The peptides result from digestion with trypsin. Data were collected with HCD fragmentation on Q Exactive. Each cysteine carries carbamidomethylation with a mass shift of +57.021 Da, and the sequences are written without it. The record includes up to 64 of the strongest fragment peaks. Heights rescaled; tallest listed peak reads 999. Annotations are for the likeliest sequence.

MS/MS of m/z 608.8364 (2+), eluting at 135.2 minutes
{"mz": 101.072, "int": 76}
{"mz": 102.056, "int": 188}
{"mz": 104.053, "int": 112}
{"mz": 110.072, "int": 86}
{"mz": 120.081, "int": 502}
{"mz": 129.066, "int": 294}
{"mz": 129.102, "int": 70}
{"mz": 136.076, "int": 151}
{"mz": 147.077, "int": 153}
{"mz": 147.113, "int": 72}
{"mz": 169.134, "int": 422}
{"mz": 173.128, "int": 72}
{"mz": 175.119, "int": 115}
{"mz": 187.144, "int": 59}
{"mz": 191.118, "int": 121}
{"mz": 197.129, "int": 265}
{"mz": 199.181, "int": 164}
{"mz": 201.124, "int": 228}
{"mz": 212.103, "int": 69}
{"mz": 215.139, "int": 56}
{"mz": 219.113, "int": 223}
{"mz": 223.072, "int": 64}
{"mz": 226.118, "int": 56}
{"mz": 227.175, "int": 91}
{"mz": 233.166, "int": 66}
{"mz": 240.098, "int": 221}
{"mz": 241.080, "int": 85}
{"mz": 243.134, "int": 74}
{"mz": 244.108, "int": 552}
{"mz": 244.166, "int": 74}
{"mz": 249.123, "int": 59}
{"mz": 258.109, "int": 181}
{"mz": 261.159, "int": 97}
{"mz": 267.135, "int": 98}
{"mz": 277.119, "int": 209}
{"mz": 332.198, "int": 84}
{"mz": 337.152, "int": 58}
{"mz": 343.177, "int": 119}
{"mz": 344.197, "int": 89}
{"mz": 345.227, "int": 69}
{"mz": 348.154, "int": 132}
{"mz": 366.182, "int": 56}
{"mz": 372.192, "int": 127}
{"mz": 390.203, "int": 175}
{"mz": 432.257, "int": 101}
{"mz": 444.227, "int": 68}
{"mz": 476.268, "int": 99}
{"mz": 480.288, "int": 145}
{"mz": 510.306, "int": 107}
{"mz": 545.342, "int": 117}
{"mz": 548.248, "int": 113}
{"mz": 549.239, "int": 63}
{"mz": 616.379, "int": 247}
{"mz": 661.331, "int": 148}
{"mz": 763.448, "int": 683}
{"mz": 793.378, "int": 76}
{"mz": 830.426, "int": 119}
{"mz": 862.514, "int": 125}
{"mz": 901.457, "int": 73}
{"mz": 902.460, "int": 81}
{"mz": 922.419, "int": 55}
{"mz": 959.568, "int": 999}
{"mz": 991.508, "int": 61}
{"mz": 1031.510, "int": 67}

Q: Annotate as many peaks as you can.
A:
mz,ion
101.072,Q immonium
102.056,a1
120.081,F immonium
175.119,y1
240.098,b2-H2O
241.080,b2-NH3
258.109,b2
332.198,int FAL
337.152,b3-H2O
344.197,int PVF
345.227,y3
432.257,y4
480.288,y9^2
545.342,y5
616.379,y6
763.448,y7
862.514,y8
959.568,y9

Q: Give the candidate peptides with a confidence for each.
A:
1. EQPVFALSGLR, 99%

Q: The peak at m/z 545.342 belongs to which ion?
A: At m/z 545.342 the ion is y5, which denotes the last 5 residues (LSGLR), charge 1+.

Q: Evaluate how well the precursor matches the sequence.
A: m/z calculated: 608.8379. Resulting error: -2.4 ppm.